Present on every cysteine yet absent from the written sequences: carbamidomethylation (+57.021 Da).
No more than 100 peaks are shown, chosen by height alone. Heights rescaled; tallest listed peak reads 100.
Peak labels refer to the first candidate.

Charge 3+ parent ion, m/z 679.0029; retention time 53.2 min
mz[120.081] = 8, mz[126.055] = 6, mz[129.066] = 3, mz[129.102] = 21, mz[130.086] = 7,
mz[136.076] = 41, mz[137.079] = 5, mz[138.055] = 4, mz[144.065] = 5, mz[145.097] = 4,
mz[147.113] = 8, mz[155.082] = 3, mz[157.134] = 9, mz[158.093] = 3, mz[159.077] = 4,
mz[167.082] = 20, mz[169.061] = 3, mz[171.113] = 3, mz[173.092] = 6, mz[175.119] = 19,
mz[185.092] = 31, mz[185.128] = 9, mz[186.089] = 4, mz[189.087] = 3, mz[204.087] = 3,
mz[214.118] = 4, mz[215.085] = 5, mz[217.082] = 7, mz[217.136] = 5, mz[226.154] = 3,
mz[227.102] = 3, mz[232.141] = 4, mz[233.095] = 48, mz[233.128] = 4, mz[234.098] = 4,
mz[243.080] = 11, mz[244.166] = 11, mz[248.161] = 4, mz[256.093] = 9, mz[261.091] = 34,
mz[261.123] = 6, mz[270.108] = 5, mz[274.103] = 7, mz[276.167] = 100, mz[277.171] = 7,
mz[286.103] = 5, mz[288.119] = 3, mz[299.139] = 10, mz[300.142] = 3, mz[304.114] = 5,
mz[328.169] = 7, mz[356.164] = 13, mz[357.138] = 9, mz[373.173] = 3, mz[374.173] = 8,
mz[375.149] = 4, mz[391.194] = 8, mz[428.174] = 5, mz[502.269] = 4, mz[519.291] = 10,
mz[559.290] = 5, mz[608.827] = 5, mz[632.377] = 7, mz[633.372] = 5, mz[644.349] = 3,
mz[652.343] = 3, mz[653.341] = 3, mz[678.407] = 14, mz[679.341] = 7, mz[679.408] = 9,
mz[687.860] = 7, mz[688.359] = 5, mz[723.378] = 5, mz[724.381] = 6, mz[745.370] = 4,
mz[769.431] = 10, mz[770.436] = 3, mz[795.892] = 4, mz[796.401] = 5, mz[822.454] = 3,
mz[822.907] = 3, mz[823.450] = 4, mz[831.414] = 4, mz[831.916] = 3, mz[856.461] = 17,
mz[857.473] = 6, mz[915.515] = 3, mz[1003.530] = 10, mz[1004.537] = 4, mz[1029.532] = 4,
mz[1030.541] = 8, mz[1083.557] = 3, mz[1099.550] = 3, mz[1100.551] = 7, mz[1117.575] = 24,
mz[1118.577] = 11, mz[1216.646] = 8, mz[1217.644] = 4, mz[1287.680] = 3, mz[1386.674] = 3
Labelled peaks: 175.119 y1 +R, 276.167 y2 +T, 391.194 y3 +D, 519.291 y4 +K, 632.377 y5 +I, 769.431 y6 +H, 856.461 y7 +S, 1003.530 y8 +F, 502.269 y8(2+), 1117.575 y9 +N, 559.290 y9(2+), 1216.646 y10 +V, 608.827 y10(2+), 1287.680 y11 +A, 644.349 y11(2+), 687.860 y12(2+) +S, 745.370 y13(2+) +D, 795.892 y14(2+) +T, 831.414 y15(2+) +A, 261.091 b2 +EM, 374.173 b3 +I, 822.907 b15(2+), 158.093 y1-NH3, 1099.550 y9-H2O, 1100.551 y9-NH3, 243.080 b2-H2O, 356.164 b3-H2O, 233.095 a2, 145.097 int. AT-CO, 155.082 int. AT-H2O, 157.134 int. IA-CO, 159.077 int. SA, 171.113 int. AV, 173.092 int. AT, 185.128 int. IA, 189.087 int. TD-CO, 214.118 int. VN, 217.082 int. TD, 256.093 int. DSA-H2O, 270.108 int. ATD-H2O, 274.103 int. DSA, 286.103 int. TDS-H2O, 288.119 int. ATD, 304.114 int. TDS, 373.173 int. DSAV, 375.149 int. ATDS, 120.081 F immonium, 234.098 a2+i, 277.171 y2+i, 688.359 y12(2+)+i, 770.436 y6+i, 831.916 y15(2+)+i, 1004.537 y8+i, 1118.577 y9+i, 1217.644 y10+i
Hits:
- EMIATDSAVNFSHIKDTR | confident, 99%
Modifications: none
Formula: C86H139N25O30S
Monoisotopic mass: 2033.9840 Da
Bonds covered: 16 of 17
Protein match: Oligopeptide/dipeptide ABC transporter, peptide-binding protein (TDE_1273, Q73N82)
Organism: Treponema denticola
Precursor neutral mass: 2033.987 Da
Residues whose order the peaks leave open: E1-M2

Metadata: Origin (species): Treponema denticola ATCC 35405. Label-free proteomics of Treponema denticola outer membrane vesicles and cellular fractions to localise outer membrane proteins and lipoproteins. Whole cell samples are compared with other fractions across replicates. Sample details: strain: ATCC 35405. enzyme=trypsin. These spectra were measured on Q Exactive.